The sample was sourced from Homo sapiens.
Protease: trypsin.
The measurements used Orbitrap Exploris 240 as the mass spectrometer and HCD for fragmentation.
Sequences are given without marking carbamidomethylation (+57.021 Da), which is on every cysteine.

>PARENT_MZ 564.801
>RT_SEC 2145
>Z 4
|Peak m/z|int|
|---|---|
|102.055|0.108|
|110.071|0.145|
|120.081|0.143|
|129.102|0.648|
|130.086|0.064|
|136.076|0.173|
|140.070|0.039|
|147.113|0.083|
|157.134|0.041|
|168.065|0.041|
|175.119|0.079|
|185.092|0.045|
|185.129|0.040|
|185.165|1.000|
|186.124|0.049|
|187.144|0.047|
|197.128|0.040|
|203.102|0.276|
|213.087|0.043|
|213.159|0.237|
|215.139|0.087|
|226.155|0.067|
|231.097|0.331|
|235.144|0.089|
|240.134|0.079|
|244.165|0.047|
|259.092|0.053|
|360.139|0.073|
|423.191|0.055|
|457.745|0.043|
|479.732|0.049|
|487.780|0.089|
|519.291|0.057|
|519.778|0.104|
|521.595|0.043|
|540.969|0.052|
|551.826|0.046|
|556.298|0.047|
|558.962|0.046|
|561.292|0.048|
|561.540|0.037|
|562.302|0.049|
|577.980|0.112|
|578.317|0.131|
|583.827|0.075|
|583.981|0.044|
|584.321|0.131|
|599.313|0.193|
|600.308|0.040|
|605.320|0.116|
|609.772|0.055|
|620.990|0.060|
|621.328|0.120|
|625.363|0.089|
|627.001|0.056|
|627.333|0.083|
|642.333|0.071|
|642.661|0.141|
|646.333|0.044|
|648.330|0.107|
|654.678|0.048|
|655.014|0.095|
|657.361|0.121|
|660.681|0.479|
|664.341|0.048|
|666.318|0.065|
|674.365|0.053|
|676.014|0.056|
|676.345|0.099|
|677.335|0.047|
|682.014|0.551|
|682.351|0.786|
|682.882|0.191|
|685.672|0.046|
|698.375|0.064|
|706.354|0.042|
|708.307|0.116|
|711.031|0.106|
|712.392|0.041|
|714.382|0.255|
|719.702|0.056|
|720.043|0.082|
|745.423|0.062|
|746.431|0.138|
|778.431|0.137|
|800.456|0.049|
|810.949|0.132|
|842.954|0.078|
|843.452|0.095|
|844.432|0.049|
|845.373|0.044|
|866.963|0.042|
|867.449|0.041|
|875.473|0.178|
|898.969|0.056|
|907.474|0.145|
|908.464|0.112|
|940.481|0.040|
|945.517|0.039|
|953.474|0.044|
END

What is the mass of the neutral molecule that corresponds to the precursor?
First m/z − 1.00728, then × 4: 2255.175 Da.

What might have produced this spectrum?
1. VITEEEKNFKAFASLRM[+15.9949]AR: 0.99

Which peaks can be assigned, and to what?
* 185.165 = a2
* 682.351 = y17³⁺+i
* 682.014 = y17³⁺
* 714.382 = y12²⁺
* 213.159 = b2
* 875.473 = y15-CH4SO²⁺
* 907.474 = y15²⁺
* 120.081 = imm. F
* 746.431 = y13-CH4SO²⁺
* 778.431 = y13²⁺
* 810.949 = y14-CH4SO²⁺
* 657.361 = y11²⁺
* 605.320 = y15³⁺
* 102.055 = imm. E
* 648.330 = y16³⁺
* 519.778 = y9²⁺
* 843.452 = y14²⁺+i
* 625.363 = y11-CH4SO²⁺
* 487.780 = y9-CH4SO²⁺
* 720.043 = y18³⁺+i
* 175.119 = y1
* 842.954 = y14²⁺
* 583.827 = y10²⁺
* 360.139 = internal-TEE
* 519.291 = y13³⁺
* 898.969 = y15-NH3²⁺
* 719.702 = y18³⁺
* 562.302 = y14³⁺
* 551.826 = y10-CH4SO²⁺